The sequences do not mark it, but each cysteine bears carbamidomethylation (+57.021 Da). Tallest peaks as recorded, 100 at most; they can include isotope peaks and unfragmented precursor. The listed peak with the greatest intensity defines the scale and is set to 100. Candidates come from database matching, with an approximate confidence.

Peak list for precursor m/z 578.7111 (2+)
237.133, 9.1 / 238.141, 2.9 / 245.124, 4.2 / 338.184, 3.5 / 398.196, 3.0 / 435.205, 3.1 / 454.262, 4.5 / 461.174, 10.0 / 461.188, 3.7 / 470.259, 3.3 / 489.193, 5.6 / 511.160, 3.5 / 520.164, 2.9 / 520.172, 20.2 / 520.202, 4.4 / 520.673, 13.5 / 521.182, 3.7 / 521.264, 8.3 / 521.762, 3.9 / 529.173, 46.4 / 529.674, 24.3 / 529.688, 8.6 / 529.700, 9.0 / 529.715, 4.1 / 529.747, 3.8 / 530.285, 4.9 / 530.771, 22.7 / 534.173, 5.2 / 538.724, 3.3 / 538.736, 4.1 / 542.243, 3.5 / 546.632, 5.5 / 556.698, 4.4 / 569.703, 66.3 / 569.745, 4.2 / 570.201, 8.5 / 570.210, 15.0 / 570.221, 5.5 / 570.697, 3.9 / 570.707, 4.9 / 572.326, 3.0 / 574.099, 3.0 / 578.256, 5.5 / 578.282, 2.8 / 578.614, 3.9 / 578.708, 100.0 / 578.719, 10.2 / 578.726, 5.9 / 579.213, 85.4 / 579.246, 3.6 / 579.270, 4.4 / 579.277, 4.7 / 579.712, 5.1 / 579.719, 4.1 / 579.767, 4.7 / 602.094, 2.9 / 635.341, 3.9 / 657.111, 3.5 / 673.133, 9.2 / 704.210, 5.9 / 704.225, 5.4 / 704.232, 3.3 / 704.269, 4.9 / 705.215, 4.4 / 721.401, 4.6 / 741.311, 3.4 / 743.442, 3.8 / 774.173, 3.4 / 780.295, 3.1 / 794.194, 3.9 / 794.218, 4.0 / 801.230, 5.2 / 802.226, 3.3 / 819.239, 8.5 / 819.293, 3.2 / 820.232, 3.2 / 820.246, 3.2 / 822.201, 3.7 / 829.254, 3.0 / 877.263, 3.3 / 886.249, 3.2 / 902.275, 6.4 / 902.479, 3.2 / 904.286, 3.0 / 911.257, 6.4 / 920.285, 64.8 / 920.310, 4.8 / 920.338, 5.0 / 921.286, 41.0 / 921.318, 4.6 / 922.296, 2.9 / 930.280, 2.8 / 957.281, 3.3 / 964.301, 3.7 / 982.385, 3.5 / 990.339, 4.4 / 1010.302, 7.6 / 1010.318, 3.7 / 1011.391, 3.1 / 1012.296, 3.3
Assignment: VHTDY(ph)Y(ph)AK - 0.99
PTMs: phosphorylation on Y5 and phosphorylation on Y6
Precursor mass error: +3.2 ppm
Share of listed intensity explained: 64%
Backbone bonds with an ion: 6 of 7
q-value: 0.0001
Protein: RNA polymerase II subunit A C-terminal domain phosphatase (CTDP1, Q9Y5B0)
Organism: Homo sapiens
Peak assignments: 461.174 (y(3)), 704.210 (y(4)), 819.239 (y(5)), 920.285 (y(6)), 529.173 (y(7)^2+), 237.133 (b(2)), 338.184 (b(3)), 1010.302 (b(7)), 801.230 (y(5)-H2O), 902.275 (y(6)-H2O), 520.172 (y(7)-H2O^2+), 435.205 (b(4)-H2O), 529.715 (precursor-H3PO4^2+), 569.703 (precursor-H2O^2+), 578.708 (precursor^2+), 602.094 (internal DY(ph)Y(ph)), 673.133 (internal DY(ph)Y(ph)A), 520.673 (y(7)-H2O^2+ M+1), 529.674 (y(7)^2+ M+1), 570.201 (precursor-H2O^2+ M+1), 570.210 (precursor-H2O^2+ M+1), 570.697 (precursor-H2O^2+ M+2), 570.707 (precursor-H2O^2+ M+2), 579.213 (precursor^2+ M+1), 802.226 (y(5)-H2O M+1), 820.246 (y(5) M+1), 921.286 (y(6) M+1), 922.296 (y(6) M+2)

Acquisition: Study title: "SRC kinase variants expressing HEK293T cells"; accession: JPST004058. Species: Homo sapiens. Sample details: strain: HEK293T; material: cell lysate; extract: TiO2 phosphopeptide enrichment. The digesting enzyme was trypsin.